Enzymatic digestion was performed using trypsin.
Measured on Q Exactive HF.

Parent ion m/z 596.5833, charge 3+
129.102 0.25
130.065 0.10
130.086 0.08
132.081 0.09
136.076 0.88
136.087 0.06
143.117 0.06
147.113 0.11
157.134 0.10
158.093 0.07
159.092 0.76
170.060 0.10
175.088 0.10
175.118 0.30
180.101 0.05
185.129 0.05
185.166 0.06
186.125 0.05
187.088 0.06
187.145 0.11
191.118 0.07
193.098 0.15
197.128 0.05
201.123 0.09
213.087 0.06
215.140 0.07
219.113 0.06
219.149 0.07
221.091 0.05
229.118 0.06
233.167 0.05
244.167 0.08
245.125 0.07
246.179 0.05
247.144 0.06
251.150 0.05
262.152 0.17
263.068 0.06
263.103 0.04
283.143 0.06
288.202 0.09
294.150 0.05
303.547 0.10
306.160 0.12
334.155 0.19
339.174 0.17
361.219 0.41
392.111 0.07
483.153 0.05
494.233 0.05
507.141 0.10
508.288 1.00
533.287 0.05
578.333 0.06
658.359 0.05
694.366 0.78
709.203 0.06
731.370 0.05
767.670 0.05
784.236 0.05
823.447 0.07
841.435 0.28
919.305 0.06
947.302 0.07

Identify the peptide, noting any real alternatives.
GYM(ox)DEDGYFWFVSR
Estimated confidence: confident

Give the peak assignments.
immonium Y 136.076
y1-NH3 158.093
immonium W 159.092
y1 175.118
a2 193.098
internal FV-CO 219.149
b2 221.091
y2-NH3 245.125
internal FV 247.144
y2 262.152
internal M(ox)D 263.068
internal FW-CO 306.160
internal FW 334.155
y5-NH3 2+ 339.174
y3 361.219
internal M(ox)DE 392.111
b4 483.153
y7-NH3 2+ 494.233
internal M(ox)DED 507.141
y4 508.288
y5 694.366
b6-H2O 709.203
b7 784.236
y6 841.435
b8 947.302

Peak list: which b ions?
b2, b4, b7 and b8.